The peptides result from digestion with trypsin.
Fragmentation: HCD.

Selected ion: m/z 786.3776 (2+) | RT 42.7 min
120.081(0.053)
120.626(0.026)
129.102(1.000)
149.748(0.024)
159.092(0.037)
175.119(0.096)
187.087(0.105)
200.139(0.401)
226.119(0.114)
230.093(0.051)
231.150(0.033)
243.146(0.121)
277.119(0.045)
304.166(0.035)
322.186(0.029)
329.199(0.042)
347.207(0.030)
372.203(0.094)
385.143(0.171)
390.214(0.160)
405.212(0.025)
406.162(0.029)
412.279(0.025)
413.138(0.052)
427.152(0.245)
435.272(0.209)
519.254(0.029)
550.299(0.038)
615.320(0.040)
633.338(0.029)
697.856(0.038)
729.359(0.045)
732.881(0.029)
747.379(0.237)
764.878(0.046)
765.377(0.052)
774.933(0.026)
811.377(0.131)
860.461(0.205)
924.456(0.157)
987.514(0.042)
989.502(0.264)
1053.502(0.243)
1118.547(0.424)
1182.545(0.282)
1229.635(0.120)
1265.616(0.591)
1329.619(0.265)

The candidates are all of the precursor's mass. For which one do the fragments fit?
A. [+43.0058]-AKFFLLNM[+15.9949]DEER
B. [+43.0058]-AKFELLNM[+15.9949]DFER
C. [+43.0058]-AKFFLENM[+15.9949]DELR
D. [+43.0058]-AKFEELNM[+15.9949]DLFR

D, which is [+43.0058]-AKFEELNM[+15.9949]DLFR.

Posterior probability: 85%
Annotated peaks: 120.081 immonium F; 175.119 y1; 226.119 b2-NH3; 243.146 b2; 322.186 y2; 372.203 b3-H2O; 390.214 b3; 405.212 int. KFE; 406.162 int. FEE; 435.272 y3; 519.254 b4; 550.299 y4; 633.338 y5-CH4SO; 729.359 y11^2; 747.379 y6-CH4SO; 811.377 y6; 860.461 y7-CH4SO; 924.456 y7; 989.502 y8-CH4SO; 1053.502 y8; 1118.547 y9-CH4SO; 1182.545 y9; 1265.616 y10-CH4SO; 1329.619 y10